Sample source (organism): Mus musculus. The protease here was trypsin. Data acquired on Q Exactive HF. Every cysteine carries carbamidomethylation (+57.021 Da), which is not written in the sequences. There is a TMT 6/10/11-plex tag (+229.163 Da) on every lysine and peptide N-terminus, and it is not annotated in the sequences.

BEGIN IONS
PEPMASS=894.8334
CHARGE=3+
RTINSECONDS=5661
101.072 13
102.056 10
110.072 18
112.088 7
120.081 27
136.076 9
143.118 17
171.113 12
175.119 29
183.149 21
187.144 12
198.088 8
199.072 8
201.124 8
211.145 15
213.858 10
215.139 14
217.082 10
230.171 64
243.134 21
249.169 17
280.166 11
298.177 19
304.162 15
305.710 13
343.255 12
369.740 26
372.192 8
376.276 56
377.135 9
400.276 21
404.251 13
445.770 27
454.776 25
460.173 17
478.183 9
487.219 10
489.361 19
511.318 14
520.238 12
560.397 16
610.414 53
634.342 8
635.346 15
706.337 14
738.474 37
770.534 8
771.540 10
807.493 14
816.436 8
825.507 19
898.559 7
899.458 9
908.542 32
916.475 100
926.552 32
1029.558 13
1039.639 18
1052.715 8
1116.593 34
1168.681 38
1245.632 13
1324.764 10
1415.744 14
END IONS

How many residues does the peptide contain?
Peptide length = 23 residues.

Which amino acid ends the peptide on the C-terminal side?
Arginine, i.e. R.

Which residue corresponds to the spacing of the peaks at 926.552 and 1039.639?
The residue mass of leucine or isoleucine (L/I) is 113.084, which matches the gap of 113.087.

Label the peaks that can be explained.
y8	916.475
cleaved tag	230.171
b4	610.414
b9	1168.681
b5	738.474
y10	1116.593
b7	926.552
b7-H2O	908.542
y1	175.119
int. LE	243.134
int. PL-CO	183.149
b2	400.276
b6	825.507
int. SLP	298.177
b8	1039.639
int. GL-CO	143.118
y2	304.162
int. PL	211.145
int. TL	215.139
b6-H2O	807.493
y13	1415.744
y6	706.337
y9	1029.558
immonium Q	101.072
y11	1245.632
int. GL	171.113
b1	343.255
y4	520.238
int. TL-CO	187.144
int. SLP-H2O	280.166
immonium E	102.056
b11	1324.764
int. ES	217.082
int. ES-H2O	199.072
int. SL	201.124
a7	898.559
immonium R-NH3	112.088

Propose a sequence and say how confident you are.
IGPLQSTLEVGLESLPLSVSEER
How sure: firm
Alternatives: none

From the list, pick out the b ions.
b1, b2, b4, b5, b6, b7, b8, b9 and b11.

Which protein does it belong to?
Ubiquitin-protein ligase E3C (Ube3c, Q80U95), residues 659 to 681.